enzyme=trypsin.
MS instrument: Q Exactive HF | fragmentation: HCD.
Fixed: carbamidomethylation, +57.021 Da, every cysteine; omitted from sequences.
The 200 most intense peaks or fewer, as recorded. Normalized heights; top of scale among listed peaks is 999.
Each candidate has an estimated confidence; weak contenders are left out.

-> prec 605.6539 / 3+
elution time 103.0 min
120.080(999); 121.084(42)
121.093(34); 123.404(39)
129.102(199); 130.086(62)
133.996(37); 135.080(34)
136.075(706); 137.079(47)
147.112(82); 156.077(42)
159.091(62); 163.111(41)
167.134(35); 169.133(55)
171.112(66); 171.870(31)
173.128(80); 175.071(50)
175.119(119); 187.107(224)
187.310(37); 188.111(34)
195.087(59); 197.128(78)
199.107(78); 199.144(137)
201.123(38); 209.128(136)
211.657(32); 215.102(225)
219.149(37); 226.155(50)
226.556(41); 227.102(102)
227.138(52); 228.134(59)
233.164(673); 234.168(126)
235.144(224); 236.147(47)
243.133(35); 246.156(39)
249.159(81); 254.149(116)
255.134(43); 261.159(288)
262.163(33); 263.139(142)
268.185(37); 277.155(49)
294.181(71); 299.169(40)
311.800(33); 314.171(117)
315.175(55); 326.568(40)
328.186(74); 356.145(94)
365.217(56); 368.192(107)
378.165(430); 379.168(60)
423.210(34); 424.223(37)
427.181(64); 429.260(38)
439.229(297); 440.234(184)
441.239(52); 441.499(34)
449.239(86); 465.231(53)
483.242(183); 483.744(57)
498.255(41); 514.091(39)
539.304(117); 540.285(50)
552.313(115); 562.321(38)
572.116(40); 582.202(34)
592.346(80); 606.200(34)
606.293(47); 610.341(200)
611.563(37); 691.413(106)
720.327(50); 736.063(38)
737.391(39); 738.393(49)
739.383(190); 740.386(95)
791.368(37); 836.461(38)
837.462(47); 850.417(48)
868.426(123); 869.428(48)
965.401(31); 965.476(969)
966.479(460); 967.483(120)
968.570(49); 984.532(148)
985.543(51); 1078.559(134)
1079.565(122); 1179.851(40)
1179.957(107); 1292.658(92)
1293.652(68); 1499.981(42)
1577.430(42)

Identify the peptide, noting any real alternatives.
FIYVDVLPEEAVGHAR
Estimated confidence: almost certain, 99%

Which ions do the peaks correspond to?
imm F at 120.080 | imm F M+1 at 121.084 | imm Y at 136.075 | imm Y M+1 at 137.079 | int. AV at 171.112 | y1 at 175.119 | int. VD-CO at 187.107 | int. VD-CO M+1 at 188.111 | int. GH at 195.087 | int. PE-CO at 199.107 | int. VD at 215.102 | int. PE at 227.102 | int. AVG at 228.134 | a2 at 233.164 | a2 M+1 at 234.168 | int. YV-CO at 235.144 | int. YV-CO M+1 at 236.147 | y2 at 246.156 | int. IY-CO at 249.159 | b2 at 261.159 | b2 M+1 at 262.163 | int. YV at 263.139 | int. IY at 277.155 | int. VDV at 314.171 | int. VDV M+1 at 315.175 | int. DVL at 328.186 | int. PEE at 356.145 | int. YVD at 378.165 | int. YVD M+1 at 379.168 | y4-NH3 at 423.210 | b3 at 424.223 | int. PEEA at 427.181 | y9 2+ at 483.242 | y9 2+ M+1 at 483.744 | y5 at 539.304 | y6 at 610.341 | b6 at 737.391 | y7 at 739.383 | y7 M+1 at 740.386 | y8-H2O at 850.417 | y8 at 868.426 | y8 M+1 at 869.428 | y9 at 965.476 | y9 M+1 at 966.479 | y9 M+2 at 967.483 | y10 at 1078.559 | y10 M+1 at 1079.565 | y12 at 1292.658 | y12 M+1 at 1293.652

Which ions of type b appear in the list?
b2, b3 and b6.